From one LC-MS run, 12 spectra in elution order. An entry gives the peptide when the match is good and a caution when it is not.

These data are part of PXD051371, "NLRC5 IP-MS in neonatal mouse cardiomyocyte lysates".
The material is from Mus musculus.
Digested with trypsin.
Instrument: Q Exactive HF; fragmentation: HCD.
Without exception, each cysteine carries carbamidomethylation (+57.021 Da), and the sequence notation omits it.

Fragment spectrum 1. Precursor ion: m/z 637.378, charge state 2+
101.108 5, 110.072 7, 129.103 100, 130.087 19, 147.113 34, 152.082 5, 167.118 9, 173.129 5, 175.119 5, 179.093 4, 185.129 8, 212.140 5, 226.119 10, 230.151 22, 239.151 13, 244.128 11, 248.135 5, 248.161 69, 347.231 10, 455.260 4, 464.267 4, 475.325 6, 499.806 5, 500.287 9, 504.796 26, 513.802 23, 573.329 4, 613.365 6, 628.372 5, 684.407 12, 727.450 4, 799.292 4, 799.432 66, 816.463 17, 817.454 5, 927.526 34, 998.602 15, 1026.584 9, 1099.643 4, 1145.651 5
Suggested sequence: VRTE(me)LADKVTK [0.85]; something else [0.15]
Backbone bonds with an ion: 7 of 10
Peak identities: y(1)-H2O (129.103), y(2) (248.161), b(7) (799.432), y(1) (147.113), b(8) (927.526), b(9)-H2O++ (504.796), b(9)++ (513.802), y(2)-H2O (230.151), y(1)-NH3 (130.087), b(2)-NH3 (239.151), b(6) (684.407), DK internal (244.128), y(3) (347.231), b(4) (500.287), LA internal (185.129), y(4) (475.325), b(5) (613.365), precursor-H2O++ (628.372), immonium K (101.108), b(8)++ (464.267), b(8)-H2O++ (455.260), y(5)-NH3 (573.329)

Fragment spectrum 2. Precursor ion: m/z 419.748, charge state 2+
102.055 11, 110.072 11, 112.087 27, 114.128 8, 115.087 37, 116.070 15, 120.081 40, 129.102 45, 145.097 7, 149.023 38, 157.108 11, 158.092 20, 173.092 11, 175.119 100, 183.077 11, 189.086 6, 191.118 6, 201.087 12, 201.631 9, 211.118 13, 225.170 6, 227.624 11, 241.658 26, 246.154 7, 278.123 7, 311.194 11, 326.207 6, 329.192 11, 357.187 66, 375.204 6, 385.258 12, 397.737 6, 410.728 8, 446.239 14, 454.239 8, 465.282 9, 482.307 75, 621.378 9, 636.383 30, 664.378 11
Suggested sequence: (fo)-TARPPLR [0.85]; something else [0.15]
Backbone bonds with an ion: 4 of 6 | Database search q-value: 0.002
Peak identities: y(1) (175.119), y(4) (482.307), b(3) (357.187), a(6) (636.383), immonium R-NH3 (112.087), y(4)++ (241.658), y(1)-NH3 (158.092), b(2) (201.087), y(3) (385.258), a(1) (102.055), y(1)-H2O (157.108), y(5)-NH3++ (311.194), b(2)-H2O (183.077), a(2) (173.092), b(4)++ (227.624), b(6) (664.378), a(3) (329.192), y(5)-NH3 (621.378), y(4)-NH3 (465.282), b(4) (454.239)

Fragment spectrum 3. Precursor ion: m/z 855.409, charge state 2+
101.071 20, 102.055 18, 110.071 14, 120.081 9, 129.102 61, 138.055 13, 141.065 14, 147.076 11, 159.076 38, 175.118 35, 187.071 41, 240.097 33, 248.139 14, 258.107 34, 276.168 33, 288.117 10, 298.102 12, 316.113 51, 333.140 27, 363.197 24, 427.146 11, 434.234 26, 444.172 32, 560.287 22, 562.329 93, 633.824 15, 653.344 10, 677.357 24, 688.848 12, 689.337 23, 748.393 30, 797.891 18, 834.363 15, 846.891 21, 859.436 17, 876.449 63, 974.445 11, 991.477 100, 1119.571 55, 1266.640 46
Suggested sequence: N(deam)AEQFKDQADKASTR [0.99]
Backbone bonds with an ion: 14 of 14 | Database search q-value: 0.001
Peak identities: y(9) (991.477), y(5) (562.329), y(8) (876.449), y(10) (1119.571), b(3) (316.113), y(11) (1266.640), b(2) (187.071), a(2) (159.076), y(1) (175.118), EQ internal (258.107), y(2) (276.168), EQ-H2O internal (240.097), b(4) (444.172), y(7) (748.393), y(4) (434.234), y(6) (677.357), y(3) (363.197), y(12)-NH3++ (689.337), y(10)++ (560.287), precursor-NH3++ (846.891), immonium Q (101.071), immonium E (102.055), y(14)++ (797.891), y(11)++ (633.824), b(7) (834.363), b(3)-H2O (298.102), y(12)-H2O++ (688.848), b(4)-NH3 (427.146), y(9)-NH3 (974.445), a(3) (288.117), immonium F (120.081)

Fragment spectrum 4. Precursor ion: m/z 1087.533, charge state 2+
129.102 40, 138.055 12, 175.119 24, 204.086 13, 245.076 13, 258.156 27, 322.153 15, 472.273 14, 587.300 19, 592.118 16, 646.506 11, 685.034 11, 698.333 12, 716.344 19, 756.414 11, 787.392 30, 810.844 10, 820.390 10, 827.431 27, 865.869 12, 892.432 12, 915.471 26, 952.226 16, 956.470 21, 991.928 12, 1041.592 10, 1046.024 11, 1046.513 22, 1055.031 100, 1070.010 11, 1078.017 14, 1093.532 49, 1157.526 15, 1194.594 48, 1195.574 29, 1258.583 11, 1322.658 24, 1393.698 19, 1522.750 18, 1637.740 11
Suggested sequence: KTLEDEAKTHEAQIQEM(ox)R picked at isotope +1 [0.99]
Backbone bonds with an ion: 9 of 17 | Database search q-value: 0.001
Peak identities: precursor-CH4SO++ (1055.031), y(9)-CH4SO (1093.532), b(7) (787.392), y(7)-CH4SO (827.431), y(2)-CH4SO (258.156), b(8) (915.471), y(1) (175.119), y(8)-CH4SO (956.470), b(6) (716.344), b(5) (587.300), y(13)-CH4SO (1522.750), y(9) (1157.526), y(2) (322.153), precursor-H2O++ (1078.017), b(4) (472.273), b(6)-H2O (698.333), y(10) (1258.583), y(6) (820.390)

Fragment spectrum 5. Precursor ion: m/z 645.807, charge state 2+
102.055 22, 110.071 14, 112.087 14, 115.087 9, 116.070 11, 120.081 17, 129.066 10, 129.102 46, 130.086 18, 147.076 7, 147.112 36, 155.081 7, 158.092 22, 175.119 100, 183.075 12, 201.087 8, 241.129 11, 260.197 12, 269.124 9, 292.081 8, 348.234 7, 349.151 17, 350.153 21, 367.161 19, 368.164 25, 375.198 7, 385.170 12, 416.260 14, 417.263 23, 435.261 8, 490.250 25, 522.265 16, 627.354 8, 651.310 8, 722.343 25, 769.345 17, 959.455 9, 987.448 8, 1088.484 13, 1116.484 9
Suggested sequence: EAE(-h2o)TRAEFAER [0.75]; EAET(-h2o)RAEFAER [0.10]; E(-h2o)AETRAEFAER [0.05]
Localization is not certain.
Peak identities, assuming the first: y(1) (175.119), y(8)++ (490.250), y(6) (722.343), a(1) (102.055), y(1)-NH3 (158.092), immonium F (120.081), b(7) (769.345), y(4) (522.265), immonium R-NH3 (112.087), b(2)-H2O (183.075), a(9) (959.455), b(10) (1116.484), b(9) (987.448), y(5) (651.310), b(2) (201.087), y(3) (375.198)

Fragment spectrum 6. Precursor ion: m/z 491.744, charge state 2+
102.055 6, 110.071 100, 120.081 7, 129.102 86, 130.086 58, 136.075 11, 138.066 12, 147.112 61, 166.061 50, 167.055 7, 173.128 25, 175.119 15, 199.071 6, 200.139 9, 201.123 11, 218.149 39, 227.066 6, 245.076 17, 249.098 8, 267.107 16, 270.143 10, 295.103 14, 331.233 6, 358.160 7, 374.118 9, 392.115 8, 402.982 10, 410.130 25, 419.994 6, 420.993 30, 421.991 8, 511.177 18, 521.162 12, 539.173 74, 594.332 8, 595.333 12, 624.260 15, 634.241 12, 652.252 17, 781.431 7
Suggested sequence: (fo)-HEDELLAK [0.90]
Backbone bonds with an ion: 7 of 7 | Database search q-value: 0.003
Peak identities: immonium H (110.071), y(1)-H2O (129.102), b(4) (539.173), y(1) (147.112), y(1)-NH3 (130.086), b(1) (166.061), y(2) (218.149), b(3) (410.130), a(4) (511.177), b(5) (652.252), ED internal (245.076), a(2) (267.107), a(5) (624.260), b(2) (295.103), a(1) (138.066), b(5)-H2O (634.241), b(4)-H2O (521.162), y(2)-NH3 (201.123), y(2)-H2O (200.139), EDE internal (374.118), b(3)-H2O (392.115), DEL internal (358.160), immonium E (102.055), ED-H2O internal (227.066), y(3) (331.233)

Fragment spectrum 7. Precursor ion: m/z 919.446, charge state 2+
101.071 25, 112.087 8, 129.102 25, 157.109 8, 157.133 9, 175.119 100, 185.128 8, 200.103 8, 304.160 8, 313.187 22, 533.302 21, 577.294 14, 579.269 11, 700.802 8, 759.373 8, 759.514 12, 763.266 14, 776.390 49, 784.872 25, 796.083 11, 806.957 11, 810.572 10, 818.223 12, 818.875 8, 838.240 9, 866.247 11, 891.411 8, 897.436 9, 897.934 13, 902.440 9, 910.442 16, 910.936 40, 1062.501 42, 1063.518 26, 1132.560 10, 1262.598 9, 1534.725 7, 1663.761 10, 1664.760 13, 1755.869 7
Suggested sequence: IAQLEEQLDNETKER plus a sodium ion in place of a proton (+21.982 Da), site not determined [0.90]
Peak identities: y(1) (175.119), y(6) (776.390), b(9) (1062.501), precursor-NH3++ (910.936), immonium Q (101.071), b(3) (313.187), y(4) (533.302), precursor-H2O++ (910.442), b(5) (577.294), b(14) isotope (1664.760), b(14) (1663.761), y(9) (1132.560), a(2) (157.133), y(2) (304.160), y(13)-NH3++ (818.875), y(7) (891.411), immonium R-NH3 (112.087), y(6)-NH3 (759.373), b(2) (185.128), y(1)-H2O (157.109), AQ internal (200.103), b(13) (1534.725)

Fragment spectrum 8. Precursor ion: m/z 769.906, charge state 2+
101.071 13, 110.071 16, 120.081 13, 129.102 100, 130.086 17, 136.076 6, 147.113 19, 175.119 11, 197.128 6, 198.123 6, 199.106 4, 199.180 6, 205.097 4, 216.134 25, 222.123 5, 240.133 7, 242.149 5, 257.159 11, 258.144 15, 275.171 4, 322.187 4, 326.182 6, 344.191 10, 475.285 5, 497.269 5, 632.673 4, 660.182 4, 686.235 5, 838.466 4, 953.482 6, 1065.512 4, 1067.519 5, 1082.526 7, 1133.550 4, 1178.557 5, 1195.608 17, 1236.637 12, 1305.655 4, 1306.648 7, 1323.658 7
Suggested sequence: SKQLEDELVSLQK with a sodium ion in place of a proton (+21.982 Da); the site is not settled [0.90]
Peak identities: y(1)-H2O (129.102), b(2) (216.134), y(1) (147.113), y(1)-NH3 (130.086), y(10) (1195.608), y(2)-NH3 (258.144), immonium Q (101.071), y(2)-H2O (257.159), b(3) (344.191), y(11)-NH3 (1306.648), y(11) (1323.658), y(9) (1082.526), b(2)-H2O (198.123), y(8) (953.482), b(3)-H2O (326.182), y(4) (475.285), QL internal (242.149), y(2) (275.171), y(9)-NH3 (1065.512), b(2)-NH3 (199.106), y(7) (838.466), b(10)-H2O (1133.550), y(11)-H2O (1305.655)

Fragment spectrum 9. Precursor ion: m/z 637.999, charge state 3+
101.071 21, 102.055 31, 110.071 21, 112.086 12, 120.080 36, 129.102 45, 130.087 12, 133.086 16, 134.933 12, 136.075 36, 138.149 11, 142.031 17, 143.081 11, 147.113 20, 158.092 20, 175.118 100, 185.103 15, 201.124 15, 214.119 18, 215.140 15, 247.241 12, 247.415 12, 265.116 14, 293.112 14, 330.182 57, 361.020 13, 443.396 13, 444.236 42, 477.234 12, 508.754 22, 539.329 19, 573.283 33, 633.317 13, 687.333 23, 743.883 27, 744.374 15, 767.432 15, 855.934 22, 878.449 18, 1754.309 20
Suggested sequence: (fo)-RIQLVEEELDRAQER [0.80]; something else [0.20]
Peak identities: y(1) (175.118), y(5)++ (330.182), y(7)++ (444.236), y(9)++ (573.283), immonium E (102.055), y(12)++ (743.883), y(11)++ (687.333), y(8)++ (508.754), y(14)-NH3++ (855.934), immonium Q (101.071), y(1)-NH3 (158.092), b(4) (539.329), b(1) (185.103), b(6) (767.432), immonium R-NH3 (112.086)

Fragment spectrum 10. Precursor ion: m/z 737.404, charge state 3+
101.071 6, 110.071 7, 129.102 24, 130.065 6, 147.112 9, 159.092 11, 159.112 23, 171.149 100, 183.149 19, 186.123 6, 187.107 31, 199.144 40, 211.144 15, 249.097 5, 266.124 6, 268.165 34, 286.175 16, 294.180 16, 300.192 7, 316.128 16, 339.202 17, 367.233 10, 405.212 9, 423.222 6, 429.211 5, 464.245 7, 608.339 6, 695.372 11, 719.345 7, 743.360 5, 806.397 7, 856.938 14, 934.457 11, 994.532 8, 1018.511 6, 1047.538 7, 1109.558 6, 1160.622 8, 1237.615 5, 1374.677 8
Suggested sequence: VVSVLTVLHQD(-h2o)WLNGKEYK [0.25]; VVSVLT(-h2o)VLHQDWLNGKEYK [0.05]; something else [0.70]
Localization is not certain.
Peak identities, assuming the first: a(2) (171.149), b(2) (199.144), b(3)-H2O (268.165), VS internal (187.107), y(1)-H2O (129.102), VS-CO internal (159.112), b(3) (286.175), y(14)++ (856.938), immonium W (159.092), b(4)-H2O (367.233), y(1) (147.112), y(18)-NH3++ (1047.538), SVL internal (300.192), immonium H (110.071), immonium Q (101.071), HQ internal (266.124), GK internal (186.123), NGKE internal (429.211)

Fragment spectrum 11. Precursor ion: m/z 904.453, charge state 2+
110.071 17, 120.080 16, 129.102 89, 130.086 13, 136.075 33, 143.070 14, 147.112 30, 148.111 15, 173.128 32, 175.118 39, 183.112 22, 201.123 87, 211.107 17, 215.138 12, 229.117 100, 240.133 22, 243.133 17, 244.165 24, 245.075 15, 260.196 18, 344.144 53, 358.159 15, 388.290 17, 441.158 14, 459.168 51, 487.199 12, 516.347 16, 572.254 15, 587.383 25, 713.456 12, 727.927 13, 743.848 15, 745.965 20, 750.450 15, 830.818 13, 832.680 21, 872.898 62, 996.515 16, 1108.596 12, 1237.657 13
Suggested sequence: (fo)-SIDDLEDELYAQKLK [0.85]; something else [0.15]
Backbone bonds with an ion: 10 of 14 | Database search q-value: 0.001
Peak identities: b(2) (229.117), y(1)-H2O (129.102), a(2) (201.123), b(3) (344.144), b(4) (459.168), immonium Y (136.075), y(1) (147.112), y(5) (587.383), y(2) (260.196), y(3) (388.290), LE internal (243.133), b(2)-H2O (211.107), y(4) (516.347), ED internal (245.075), y(6) (750.450), b(5) (572.254), DLE internal (358.159), b(4)-H2O (441.158), y(1)-NH3 (130.086), LE-CO internal (215.138), LEDE internal (487.199)

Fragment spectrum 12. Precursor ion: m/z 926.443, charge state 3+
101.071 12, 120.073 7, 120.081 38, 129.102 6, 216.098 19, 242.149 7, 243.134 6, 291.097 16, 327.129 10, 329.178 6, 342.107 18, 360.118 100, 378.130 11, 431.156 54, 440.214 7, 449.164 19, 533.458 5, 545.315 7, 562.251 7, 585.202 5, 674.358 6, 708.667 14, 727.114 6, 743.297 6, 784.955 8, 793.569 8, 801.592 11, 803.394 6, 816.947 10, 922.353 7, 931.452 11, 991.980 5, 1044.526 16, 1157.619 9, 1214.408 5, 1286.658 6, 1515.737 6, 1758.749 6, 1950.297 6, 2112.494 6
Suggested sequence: (fo)-DFSALESQLQDTQELLQEENRQK [0.90]
Backbone bonds with an ion: 11 of 22 | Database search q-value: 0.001
Peak identities: b(3)-H2O (360.118), b(4)-H2O (431.156), immonium F (120.081), b(4) (449.164), SQ internal (216.098), b(2) (291.097), y(8) (1044.526), immonium Q (101.071), y(7) (931.452), b(3) (378.130), y(9) (1157.619), QL internal (242.149), b(5) (562.251), y(4) (545.315), y(1)-H2O (129.102), y(10) (1286.658), y(6) (803.394), LE internal (243.134), SQL internal (329.178), y(5) (674.358), y(16)-NH3++ (991.980)